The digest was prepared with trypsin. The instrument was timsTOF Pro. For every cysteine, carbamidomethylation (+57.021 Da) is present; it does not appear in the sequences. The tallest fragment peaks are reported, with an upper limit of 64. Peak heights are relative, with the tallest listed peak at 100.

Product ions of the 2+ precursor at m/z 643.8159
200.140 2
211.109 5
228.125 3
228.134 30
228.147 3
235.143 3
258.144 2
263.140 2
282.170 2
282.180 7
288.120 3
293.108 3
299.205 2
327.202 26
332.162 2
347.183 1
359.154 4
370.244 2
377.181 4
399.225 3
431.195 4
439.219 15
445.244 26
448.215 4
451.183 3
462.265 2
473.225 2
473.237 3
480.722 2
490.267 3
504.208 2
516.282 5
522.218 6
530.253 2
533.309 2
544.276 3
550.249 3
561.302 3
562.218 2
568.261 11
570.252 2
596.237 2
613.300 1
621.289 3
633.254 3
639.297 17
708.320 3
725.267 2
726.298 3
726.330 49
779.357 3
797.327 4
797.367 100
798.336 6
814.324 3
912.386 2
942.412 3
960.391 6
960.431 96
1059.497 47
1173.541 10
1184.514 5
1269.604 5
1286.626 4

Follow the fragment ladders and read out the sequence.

Precursor (2+) at m/z 643.8159: neutral mass 1285.617 Da.

y ions in order from the C-terminus, measured from water plus a proton (19.018):
y? 439.219: +420.201 = a gap (residues unknown)
y? 568.261: +129.042 = E
y? 639.297: +71.036 = A
y? 726.330: +87.033 = S
y? 797.367: +71.037 = A
y? 960.431: +163.064 = Y
y? 1059.497: +99.066 = V
y? 1173.541: +114.044 = N
Subtracting the last y ion from MH+: 113.08 = L/I

b series, read from the N-terminus, starting from a proton (1.007):
b2 228.134: +227.127 = a gap (could be A + R, or L/I + N, or Q + V, in either order)
b3 327.202: +99.068 = V
b4 490.267: +163.065 = Y
b5 561.302: +71.035 = A

These singly charged ions give only part of the sequence: LNVYASAE<gap 420.201>. Leu and Ile weigh the same, so both are written L.

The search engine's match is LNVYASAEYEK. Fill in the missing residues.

The gap of 420.201 is YEK, calculated 420.201.
The peptide's calculated mass is 1285.619 Da.

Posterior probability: 0.99
Peaks accounted for:
| m/z | ion |
|---|---|
| 200.140 | a2 |
| 211.109 | b2-NH3 |
| 228.134 | b2 |
| 235.143 | internal-VY-CO |
| 258.144 | y2-H2O |
| 263.140 | internal-VY |
| 288.120 | internal-SAE |
| 299.205 | a3 |
| 327.202 | b3 |
| 359.154 | internal-ASAE |
| 377.181 | internal-NVY |
| 439.219 | y3 |
| 451.183 | internal-SAEY |
| 473.237 | b4-NH3 |
| 480.722 | y8^2 |
| 490.267 | b4 |
| 530.253 | y9^2 |
| 533.309 | a5 |
| 544.276 | b5-NH3 |
| 550.249 | y4-H2O |
| 561.302 | b5 |
| 568.261 | y4 |
| 621.289 | y5-H2O |
| 639.297 | y5 |
| 708.320 | y6-H2O |
| 726.330 | y6 |
| 779.357 | y7-H2O |
| 797.367 | y7 |
| 942.412 | y8-H2O |
| 960.431 | y8 |
| 1059.497 | y9 |
| 1173.541 | y10 |
| 1286.626 | prec |